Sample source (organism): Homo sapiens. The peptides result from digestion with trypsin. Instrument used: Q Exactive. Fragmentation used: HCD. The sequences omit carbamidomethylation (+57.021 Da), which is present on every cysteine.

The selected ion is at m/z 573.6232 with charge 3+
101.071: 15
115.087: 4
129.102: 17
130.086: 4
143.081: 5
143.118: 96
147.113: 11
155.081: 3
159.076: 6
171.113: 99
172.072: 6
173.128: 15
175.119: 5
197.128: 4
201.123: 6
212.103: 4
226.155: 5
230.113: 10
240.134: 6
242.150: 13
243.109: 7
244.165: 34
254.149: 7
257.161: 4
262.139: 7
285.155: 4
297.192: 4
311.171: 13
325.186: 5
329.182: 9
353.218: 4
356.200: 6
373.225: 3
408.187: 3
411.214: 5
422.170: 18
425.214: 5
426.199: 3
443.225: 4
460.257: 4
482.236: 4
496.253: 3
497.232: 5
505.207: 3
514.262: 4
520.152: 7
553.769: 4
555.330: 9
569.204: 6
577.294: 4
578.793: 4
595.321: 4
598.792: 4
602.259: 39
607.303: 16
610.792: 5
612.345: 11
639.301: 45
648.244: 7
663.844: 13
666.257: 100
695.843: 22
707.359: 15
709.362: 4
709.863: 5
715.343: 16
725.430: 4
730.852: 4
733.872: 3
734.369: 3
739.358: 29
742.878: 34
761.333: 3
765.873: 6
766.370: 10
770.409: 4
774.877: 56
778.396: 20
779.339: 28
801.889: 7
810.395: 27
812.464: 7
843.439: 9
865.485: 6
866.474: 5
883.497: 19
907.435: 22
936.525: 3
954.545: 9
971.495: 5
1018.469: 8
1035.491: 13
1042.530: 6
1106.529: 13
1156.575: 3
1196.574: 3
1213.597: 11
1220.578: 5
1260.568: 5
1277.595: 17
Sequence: VAASIGNAQKLPM[+15.9949]CDK
Probability correct: 99%
Modifications: oxidation on M13
Formula: C71H123N21O24S2
Calculated mass: 1717.8491 Da
Precursor error: -0.8 ppm
Bond coverage: 15 of 15
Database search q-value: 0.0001
Taxon: Homo sapiens
Annotated peaks:
101.07	immonium Q
115.09	internal AA-CO
129.10	y1-H2O
130.09	y1-NH3
143.08	internal AA
143.12	a2
147.11	y1
159.08	internal AS
171.11	b2
172.07	internal GN
173.13	internal SI-CO
201.12	internal SI
212.10	internal AAS-H2O
230.11	internal AAS
242.15	b3
243.11	internal GNA
257.16	internal QK
262.14	y2
285.16	internal IGN
311.17	b4-H2O
329.18	b4
422.17	y3
505.21	y4-CH4SO
520.15	internal PM[+15.9949]CD
553.77	y9++
569.20	y4
578.79	y10-CH4SO++
595.32	b7-H2O
602.26	y5-CH4SO
607.30	y11-CH4SO++
610.79	y10++
639.30	y11++
648.24	y5-H2O
663.84	y12-CH4SO++
666.26	y5
695.84	y12++
707.36	y13-CH4SO++
715.34	y6-CH4SO
730.85	y13-NH3++
739.36	y13++
742.88	y14-CH4SO++
761.33	y6-H2O
765.87	y14-H2O++
766.37	y14-NH3++
774.88	y14++
778.40	y15-CH4SO++
779.34	y6
801.89	y15-NH3++
810.40	y15++
843.44	y7-CH4SO
907.44	y7
971.50	y8-CH4SO
1018.47	y8-NH3
1035.49	y8
1042.53	y9-CH4SO
1106.53	y9
1156.58	y10-CH4SO
1213.60	y11-CH4SO
1220.58	y10
1260.57	y11-NH3
1277.60	y11